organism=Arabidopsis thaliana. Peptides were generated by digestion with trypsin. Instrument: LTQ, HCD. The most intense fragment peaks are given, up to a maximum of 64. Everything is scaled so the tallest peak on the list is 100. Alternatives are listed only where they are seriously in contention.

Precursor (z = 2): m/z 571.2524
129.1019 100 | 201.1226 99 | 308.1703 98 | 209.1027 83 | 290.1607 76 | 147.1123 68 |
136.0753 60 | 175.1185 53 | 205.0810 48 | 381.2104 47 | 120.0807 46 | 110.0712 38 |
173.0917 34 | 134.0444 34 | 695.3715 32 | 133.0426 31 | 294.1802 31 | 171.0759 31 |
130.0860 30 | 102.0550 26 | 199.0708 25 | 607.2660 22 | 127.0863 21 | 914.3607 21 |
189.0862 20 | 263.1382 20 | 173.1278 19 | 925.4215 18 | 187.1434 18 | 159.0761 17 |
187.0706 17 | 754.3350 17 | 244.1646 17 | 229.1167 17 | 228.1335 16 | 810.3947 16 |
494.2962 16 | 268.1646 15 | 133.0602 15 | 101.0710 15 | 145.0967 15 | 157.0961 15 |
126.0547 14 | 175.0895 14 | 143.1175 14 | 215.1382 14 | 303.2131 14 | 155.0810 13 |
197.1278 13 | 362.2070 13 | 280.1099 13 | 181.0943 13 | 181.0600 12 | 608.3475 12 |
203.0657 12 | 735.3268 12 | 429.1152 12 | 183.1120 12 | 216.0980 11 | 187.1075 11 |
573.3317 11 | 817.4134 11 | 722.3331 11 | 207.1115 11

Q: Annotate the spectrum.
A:
ion	m/z
y1 +K	147.1123
y2 +F	294.1802
y3 +S	381.2104
y4 +L	494.2962
y6 +SN	695.3715
y7 +D	810.3947
y8 +D	925.4215
y1-H2O	129.1019
y1-NH3	130.0860
b2-H2O	199.0708
a1	102.0550
a2	189.0862
immonium F	120.0807

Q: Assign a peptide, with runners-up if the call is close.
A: ESDDSNLSFK (prob. 99%)

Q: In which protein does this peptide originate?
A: NAD(P)H-quinone oxidoreductase subunit S, chloroplastic (ndhS, Q9T0A4), residues 96 to 105 (not unique: other genes encoding it, 1).